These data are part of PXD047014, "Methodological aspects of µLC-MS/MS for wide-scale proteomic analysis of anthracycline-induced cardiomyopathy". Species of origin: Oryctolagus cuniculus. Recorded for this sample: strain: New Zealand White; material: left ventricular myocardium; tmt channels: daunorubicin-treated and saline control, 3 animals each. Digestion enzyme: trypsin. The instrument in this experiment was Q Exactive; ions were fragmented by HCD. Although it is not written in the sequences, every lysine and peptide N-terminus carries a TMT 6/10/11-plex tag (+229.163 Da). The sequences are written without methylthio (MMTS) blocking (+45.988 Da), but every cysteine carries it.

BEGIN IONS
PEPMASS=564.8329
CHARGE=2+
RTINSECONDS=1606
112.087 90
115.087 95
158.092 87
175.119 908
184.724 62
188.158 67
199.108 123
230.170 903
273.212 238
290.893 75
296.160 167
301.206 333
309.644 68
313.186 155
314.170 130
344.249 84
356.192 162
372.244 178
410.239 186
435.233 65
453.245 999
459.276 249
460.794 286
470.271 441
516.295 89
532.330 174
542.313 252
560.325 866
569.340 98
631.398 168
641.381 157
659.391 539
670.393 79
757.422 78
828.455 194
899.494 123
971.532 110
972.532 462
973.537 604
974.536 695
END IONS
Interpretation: AASTVPPTR
Certainty: 99%
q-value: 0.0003 | Protein match: Xin actin binding repeat containing 1 (XIRP1, G1U037) | Location: 1495-1503 | Precursor neutral mass: 1127.651 Da
Fragment ions: 175.119 [y1 +R], 470.271 [y4 +PPT], 569.340 [y5 +V], 670.393 [y6 +T], 757.422 [y7 +S], 828.455 [y8 +A], 301.206 [b1 +A], 372.244 [b2 +A], 459.276 [b3 +S], 560.325 [b4 +T], 659.391 [b5 +V], 158.092 [y1-NH3], 356.192 [y3-NH3], 453.245 [y4-NH3], 542.313 [b4-H2O], 641.381 [b5-H2O], 273.212 [a1], 344.249 [a2], 532.330 [a4], 631.398 [a5], 199.108 [int. PT], 296.160 [int. PPT], 112.087 [immonium R-NH3], 230.170 [whole tag]